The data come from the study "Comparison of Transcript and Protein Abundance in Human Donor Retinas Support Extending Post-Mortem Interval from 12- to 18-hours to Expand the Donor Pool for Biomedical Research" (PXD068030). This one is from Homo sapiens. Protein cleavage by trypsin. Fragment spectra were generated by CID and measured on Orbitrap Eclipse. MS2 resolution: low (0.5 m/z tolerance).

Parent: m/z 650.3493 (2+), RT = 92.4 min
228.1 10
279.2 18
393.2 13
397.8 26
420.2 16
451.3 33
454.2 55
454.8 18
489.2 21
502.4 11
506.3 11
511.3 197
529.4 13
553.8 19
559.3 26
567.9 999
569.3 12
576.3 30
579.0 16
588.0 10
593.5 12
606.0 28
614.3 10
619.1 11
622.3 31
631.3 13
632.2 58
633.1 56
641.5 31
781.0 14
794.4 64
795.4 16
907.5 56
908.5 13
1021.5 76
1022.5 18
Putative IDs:
  [+304.2071]-DPNYLNLF [90%]
PTMs: a TMTpro tag on the N-terminus
Molecular formula: C55[13C]7H91N11[15N]2O17
Calculated monoisotopic mass: 1298.6831 Da
Error: +0.7 ppm
Matched intensity: 24%
Bonds covered: 3 of 7
Protein match: Ubiquitin-protein ligase E3A (UBE3A, Q05086)
Location: 280-287
Specificity: one end was not made by the enzyme
Residues whose order the peaks leave open: D1-Y4, L7-F8
Fragment annotation: 279.2 = y_2, 393.2 = y_3, 794.4 = b_4, 907.5 = b_5, 1021.5 = b_6, 511.3 = b_6++, 641.5 = p-H2O++, 795.4 = b_4 13C, 908.5 = b_5 13C, 1022.5 = b_6 13C